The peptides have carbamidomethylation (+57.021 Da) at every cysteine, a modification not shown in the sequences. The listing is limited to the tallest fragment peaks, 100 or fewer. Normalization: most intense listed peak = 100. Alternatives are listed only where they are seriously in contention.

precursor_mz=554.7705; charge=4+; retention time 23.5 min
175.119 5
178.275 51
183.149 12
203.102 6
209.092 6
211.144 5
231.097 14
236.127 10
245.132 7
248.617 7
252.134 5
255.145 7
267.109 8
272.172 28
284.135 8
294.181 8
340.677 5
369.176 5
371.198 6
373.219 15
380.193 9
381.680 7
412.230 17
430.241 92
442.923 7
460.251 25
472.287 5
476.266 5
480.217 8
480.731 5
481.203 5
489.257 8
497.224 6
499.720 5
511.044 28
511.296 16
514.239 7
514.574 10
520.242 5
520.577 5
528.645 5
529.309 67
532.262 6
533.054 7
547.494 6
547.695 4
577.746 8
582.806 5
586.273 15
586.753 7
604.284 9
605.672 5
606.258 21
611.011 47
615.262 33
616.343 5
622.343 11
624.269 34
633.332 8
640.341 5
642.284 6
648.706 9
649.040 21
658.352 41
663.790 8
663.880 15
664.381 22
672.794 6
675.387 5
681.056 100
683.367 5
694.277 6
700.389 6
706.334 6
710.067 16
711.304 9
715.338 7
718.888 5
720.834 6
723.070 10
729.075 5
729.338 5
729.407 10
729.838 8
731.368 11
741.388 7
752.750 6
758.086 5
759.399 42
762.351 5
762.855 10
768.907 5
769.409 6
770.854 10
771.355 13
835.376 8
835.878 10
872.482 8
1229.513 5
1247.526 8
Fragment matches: y1 (175.12); internal PL-CO (183.15); internal TE-CO (203.10); internal PL (211.14); internal TE (231.10); y2-NH3 (255.15); b2 (267.11); y2 (272.17); y7-H2O++ (371.20); y3 (373.22); b3 (380.19); y4-H2O (412.23); y4 (430.24); y9-H2O++ (476.27); b8++ (480.22); b9-H2O++ (499.72); y5-H2O (511.30); b15+++ (520.24); b15+++ iso1 (520.58); y5 (529.31); b5-H2O (586.27); b11-H2O++ (586.75); b5 (604.28); b12-H2O++ (615.26); b12++ (624.27); y6-H2O (640.34); y6 (658.35); b13-H2O++ (663.79); b13++ (672.79); b14++ (729.34); b14++ iso1 (729.84); y7-H2O (741.39); y7 (759.40); b15-H2O++ (770.85); b15-H2O++ iso1 (771.36); b16-H2O++ (835.38); b16-H2O++ iso1 (835.88); y8 (872.48); b12-H2O (1229.51); b12 (1247.53)
Peptide: EHLH(+15.99)APEEGSSGPLTEVGTPR - likely, 70% / none of these - long shot, 30%

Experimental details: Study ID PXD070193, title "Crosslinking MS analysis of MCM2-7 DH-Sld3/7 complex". The sample is from Saccharomyces cerevisiae. BS3-crosslinked complex, glycerol gradient purified, acetone precipitated, reduced, alkylated, LysC/trypsin digested, C18 StageTip desalted, Superdex 30 SEC fractionated; nanoLC-MS/MS on Orbitrap Fusion Lumos. Conditions of this sample: run type: fraction series; material: purified MCM2-7 double hexamer-Sld3/Sld7 protein complex; treatment: BS3 crosslinking; dose: 5 mM BS3; extract: tryptic peptides, size exclusion enriched crosslinked peptides; fraction: SEC fraction 8. The digestion used trypsin. Acquisition instrument: Orbitrap Fusion Lumos.